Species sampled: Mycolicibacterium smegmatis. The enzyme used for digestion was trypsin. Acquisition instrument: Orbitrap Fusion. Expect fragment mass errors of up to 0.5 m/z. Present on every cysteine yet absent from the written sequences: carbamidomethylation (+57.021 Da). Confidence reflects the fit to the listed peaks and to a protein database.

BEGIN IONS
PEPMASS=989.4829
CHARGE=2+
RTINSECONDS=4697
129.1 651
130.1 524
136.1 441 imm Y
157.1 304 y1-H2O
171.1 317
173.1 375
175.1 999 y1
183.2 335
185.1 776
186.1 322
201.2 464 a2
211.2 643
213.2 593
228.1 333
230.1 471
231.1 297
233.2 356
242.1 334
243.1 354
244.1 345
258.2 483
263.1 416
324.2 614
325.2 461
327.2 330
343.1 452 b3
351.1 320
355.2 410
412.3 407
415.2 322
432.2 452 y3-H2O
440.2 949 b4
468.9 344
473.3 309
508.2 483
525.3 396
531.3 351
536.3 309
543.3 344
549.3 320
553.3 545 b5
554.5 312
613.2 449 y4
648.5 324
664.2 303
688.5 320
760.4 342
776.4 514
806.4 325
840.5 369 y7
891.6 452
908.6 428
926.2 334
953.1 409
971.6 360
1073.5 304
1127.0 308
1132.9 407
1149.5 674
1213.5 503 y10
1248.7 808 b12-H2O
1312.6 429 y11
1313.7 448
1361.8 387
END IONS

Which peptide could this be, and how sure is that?
IDNPLLVEEDGAVYQM(ox)R
Match probability: 0.99

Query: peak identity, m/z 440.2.
For m/z 440.2, the assignment is b4: the first 4 residues (IDNP), charge 1+.

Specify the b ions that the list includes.
b3, b4 and b5.

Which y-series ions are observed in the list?
y1, y4, y7, y10 and y11.